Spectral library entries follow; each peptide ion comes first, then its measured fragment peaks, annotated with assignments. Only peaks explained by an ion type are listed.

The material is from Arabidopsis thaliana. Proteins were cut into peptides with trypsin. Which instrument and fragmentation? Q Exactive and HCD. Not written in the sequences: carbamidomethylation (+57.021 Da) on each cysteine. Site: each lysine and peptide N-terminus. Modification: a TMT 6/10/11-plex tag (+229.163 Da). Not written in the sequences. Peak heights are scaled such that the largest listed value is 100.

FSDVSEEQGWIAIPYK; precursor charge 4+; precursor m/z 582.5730
> '120.083': 37 Imm-F
> '136.079': 15 Imm-Y
> '159.094': 83 Imm-W
> '183.152': 6 int(IP-CO)
> '185.132': 4 int(IA)
> '186.091': 4 int(QG)
> '199.076': 6 int(SE-H2O)
> '211.149': 4 int(IP)
> '217.086': 6 int(SE)
> '230.174': 36 cleaved tag
> '244.113': 13 int(GW)
> '318.704': 39 y3²⁺
> '372.175': 4 int(QGW)
> '376.282': 61 y1
> '377.290': 9 y1 iso1
> '539.349': 50 y2
> '579.308': 70 b3
> '636.403': 100 y3
> '678.378': 32 b4
> '747.401': 14 b5-H2O
> '765.414': 21 b5
> '894.450': 21 b6
> '1023.499': 13 b7
> '1151.572': 9 b8
> '1208.583': 28 b9
Estimated confidence: 99%

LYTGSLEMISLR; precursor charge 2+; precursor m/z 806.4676
> '136.078': 16 Imm-Y
> '158.095': 8 y1-NH3
> '175.122': 43 y1
> '230.174': 100 cleaved tag
> '271.182': 5 y2-NH3
> '288.209': 4 y2
> '315.266': 25 a1
> '343.261': 29 b1
> '358.214': 5 y3-NH3
> '506.327': 15 b2
> '607.374': 6 b3
> '619.374': 11 y5
> '733.415': 4 b5-H2O
> '751.439': 20 b5
> '797.960': 6 precursor-NH3²⁺
> '864.515': 11 b6
> '865.505': 8 b6 iso1
> '993.559': 21 b7
> '1005.570': 5 y9
> '1088.576': 7 y10-H2O
> '1106.620': 6 y10
> '1124.597': 6 b8
> '1269.665': 8 y11
Estimated confidence: 99%

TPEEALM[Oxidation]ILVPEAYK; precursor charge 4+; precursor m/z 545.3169
> '136.078': 51 Imm-Y
> '230.175': 44 cleaved tag
> '331.221': 16 b1
> '374.221': 20 int(LM[Oxidation]I)
> '376.281': 100 y1
> '377.290': 20 y1 iso1
> '539.348': 39 y2
> '557.328': 15 b3
> '610.388': 32 y3
> '686.369': 30 b4
> '757.407': 37 b5
> '758.421': 25 b5 iso1
> '870.497': 22 b6
> '871.488': 22 b6 iso1
Estimated confidence: 99%